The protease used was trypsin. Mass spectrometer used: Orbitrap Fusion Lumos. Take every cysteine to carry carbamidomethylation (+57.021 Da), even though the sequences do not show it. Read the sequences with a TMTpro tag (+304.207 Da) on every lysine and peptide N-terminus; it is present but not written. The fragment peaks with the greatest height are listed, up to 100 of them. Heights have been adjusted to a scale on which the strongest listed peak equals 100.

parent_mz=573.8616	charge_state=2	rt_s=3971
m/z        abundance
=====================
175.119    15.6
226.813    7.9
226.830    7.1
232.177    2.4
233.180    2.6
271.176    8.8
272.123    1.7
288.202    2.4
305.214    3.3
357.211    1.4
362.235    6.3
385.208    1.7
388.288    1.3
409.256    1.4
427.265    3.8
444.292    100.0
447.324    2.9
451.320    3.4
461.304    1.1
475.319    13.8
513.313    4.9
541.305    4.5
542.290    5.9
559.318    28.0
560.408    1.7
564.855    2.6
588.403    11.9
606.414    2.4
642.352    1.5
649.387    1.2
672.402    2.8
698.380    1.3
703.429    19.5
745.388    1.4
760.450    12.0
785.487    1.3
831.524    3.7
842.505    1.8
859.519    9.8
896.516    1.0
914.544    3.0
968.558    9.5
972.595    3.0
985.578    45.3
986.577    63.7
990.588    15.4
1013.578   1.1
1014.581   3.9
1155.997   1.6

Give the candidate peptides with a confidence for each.
GLIN[Deamidated]GVLR
P(correct): 99%
Also possible: n/a

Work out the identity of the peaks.
175.119 is y1, 288.202 is y2, 444.292 is y4, 559.318 is y5, 672.402 is y6, 785.487 is y7, 362.235 is b1, 475.319 is b2, 588.403 is b3, 703.429 is b4, 760.450 is b5, 859.519 is b6, 972.595 is b7, 271.176 is y2-NH3, 427.265 is y4-NH3, 542.290 is y5-NH3, 447.324 is a2, 560.408 is a3, 831.524 is a6, 564.855 is precursor-H2O^2, 272.123 is internal N[Deamidated]GV, 385.208 is internal IN[Deamidated]GV, 305.214 is tag ion